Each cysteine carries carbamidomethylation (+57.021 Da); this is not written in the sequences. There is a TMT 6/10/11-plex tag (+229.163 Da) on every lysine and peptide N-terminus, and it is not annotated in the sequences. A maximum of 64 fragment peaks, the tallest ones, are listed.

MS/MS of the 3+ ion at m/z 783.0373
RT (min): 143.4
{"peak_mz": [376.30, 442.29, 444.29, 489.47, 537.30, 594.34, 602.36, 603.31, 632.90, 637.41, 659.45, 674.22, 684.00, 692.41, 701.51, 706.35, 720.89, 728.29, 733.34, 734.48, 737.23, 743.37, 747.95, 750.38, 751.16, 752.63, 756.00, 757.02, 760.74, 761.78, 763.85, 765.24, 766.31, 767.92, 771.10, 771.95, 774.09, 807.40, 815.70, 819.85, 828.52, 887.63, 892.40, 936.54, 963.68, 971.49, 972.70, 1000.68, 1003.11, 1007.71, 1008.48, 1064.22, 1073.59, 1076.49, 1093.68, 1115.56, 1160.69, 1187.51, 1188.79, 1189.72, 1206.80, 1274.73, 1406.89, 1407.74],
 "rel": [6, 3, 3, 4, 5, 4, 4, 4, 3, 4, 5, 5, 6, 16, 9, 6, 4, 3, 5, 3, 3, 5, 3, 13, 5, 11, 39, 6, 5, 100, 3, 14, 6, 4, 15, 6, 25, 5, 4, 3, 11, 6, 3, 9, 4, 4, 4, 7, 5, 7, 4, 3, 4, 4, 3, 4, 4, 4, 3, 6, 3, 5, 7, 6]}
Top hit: LVMQWLCNHEDQNM[Oxidation]QR
Assignment confidence: very high
Elemental formula: C95[13C]4H156N29[15N]O30S3 | Calculated mass: 2346.0870 Da | Mass error: +1.3 ppm | Cleavages seen: 9 of 15 | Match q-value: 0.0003 | Taxon: Homo sapiens | Observed mass: 2346.090 Da | Residues whose order the peaks leave open: V2-Q4, Q12-R16
What each peak is: y5 692.41; y6 807.40; y7 936.54; y8 1073.59; y8++ 537.30; y9 1187.51; y9++ 594.34; y15++ 1003.11; b4 701.51; b5 887.63; b6 1000.68; b7 1160.69; b8 1274.73; b10++ 771.10; b11++ 828.52; b10-H2O++ 761.78

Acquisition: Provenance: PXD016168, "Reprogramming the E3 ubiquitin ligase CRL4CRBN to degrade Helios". The analysed material came from Homo sapiens. The sample: run type: fraction series; strain: Jurkat; material: cells; health: T-cell acute lymphoblastic leukemia cell line; time: 4 hours; tmt channels: vehicle (DMSO) x3, ALV1 1 µM, ALV2 1 µM; fraction: 13. Proteins were proteolysed with trypsin. Acquisition details: instrument Orbitrap Fusion Lumos, fragmentation CID. Fragment m/z values are accurate only to about 0.5.